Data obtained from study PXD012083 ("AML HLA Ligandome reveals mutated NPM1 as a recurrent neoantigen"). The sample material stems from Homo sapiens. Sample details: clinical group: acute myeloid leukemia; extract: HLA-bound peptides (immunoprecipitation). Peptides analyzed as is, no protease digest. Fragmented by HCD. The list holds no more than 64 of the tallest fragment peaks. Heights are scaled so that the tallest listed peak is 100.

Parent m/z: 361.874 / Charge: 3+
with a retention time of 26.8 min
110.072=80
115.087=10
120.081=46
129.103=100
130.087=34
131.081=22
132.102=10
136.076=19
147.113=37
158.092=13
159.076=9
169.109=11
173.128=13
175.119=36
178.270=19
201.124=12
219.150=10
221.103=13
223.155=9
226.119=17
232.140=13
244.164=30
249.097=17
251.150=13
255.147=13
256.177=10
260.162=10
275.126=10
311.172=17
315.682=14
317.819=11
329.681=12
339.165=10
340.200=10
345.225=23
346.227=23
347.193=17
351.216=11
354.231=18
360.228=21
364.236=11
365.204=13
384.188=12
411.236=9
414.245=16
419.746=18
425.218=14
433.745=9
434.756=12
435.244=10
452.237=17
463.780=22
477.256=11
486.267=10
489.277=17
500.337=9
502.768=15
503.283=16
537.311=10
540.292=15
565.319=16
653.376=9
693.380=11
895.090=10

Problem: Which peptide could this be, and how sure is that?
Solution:
- RAHSIQIMK - 0.99

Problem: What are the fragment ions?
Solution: 147.11 = y1, 365.20 = b3, 452.24 = b4, 565.32 = b5, 693.38 = b6, 347.19 = b6++, 129.10 = y1-H2O, 130.09 = y1-NH3, 110.07 = immonium H

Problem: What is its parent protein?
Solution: Large ribosomal subunit protein eL20 (RPL18A, Q02543), residues 120 to 128.

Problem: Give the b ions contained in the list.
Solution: b3, b4, b5 and b6.